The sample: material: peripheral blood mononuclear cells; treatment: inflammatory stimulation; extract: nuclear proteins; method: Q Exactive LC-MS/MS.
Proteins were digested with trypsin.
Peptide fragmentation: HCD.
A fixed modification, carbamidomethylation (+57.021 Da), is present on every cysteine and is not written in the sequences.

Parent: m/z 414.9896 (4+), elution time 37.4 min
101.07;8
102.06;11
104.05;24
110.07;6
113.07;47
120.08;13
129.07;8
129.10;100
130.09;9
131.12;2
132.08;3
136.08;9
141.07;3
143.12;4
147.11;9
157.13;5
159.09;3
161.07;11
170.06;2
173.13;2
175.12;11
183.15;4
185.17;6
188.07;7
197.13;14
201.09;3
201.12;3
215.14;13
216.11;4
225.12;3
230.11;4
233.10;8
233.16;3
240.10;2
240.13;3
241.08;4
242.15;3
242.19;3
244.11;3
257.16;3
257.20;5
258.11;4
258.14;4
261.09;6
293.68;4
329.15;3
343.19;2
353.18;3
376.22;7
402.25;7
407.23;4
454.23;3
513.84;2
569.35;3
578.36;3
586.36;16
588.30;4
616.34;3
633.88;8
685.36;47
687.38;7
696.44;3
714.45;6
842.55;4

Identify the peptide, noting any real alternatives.
MEIQEAIKKPLTQK, probability 99%

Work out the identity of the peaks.
129.10 y1-H2O, 104.05 M immonium, 586.36 y5, 102.06 E immonium, 147.11 y1, 130.09 y1-NH3, 233.10 a2, 101.07 Q immonium, 633.88 y11-NH3^2, 376.22 y3, 714.45 y6, 261.09 b2, 842.55 y7, 258.14 y2-NH3, 293.68 y5^2, 329.15 int QEA, 696.44 y6-H2O, 578.36 y10^2, 257.16 y2-H2O, 513.84 y9^2

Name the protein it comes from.
SWI/SNF-related matrix-associated actin-dependent regulator of chromatin subfamily D member 2 (SMARCD2, Q92925), residues 178 to 191.

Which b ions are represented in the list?
b2.